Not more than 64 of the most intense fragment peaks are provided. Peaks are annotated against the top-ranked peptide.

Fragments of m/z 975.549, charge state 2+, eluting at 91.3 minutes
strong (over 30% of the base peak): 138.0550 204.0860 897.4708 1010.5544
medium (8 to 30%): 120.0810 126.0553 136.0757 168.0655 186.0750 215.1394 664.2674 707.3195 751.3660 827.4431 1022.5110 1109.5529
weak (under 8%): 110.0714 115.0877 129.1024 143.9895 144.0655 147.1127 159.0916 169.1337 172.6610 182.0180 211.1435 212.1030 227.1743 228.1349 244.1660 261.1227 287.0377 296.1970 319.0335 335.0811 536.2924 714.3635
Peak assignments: y1 +K at 147.1127, y8 at 897.4708, y9 +L at 1010.5544, b2 +TL at 215.1394, b8 at 827.4431, y1-H2O at 129.1024
Best candidate: TLIEALDAILPPSRPTDK
ID confidence: 90%
Modified residues: none
Chemical formula: C87H148N22O28
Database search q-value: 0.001
Source protein: Elongation factor 1-alpha (P19039)
Protein positions: 227-244
Taxon: Apis mellifera

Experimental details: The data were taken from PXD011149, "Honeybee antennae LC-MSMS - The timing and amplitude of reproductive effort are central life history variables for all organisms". Species sampled: Apis mellifera. Proteolytic enzyme: trypsin. Spectra from Q Exactive.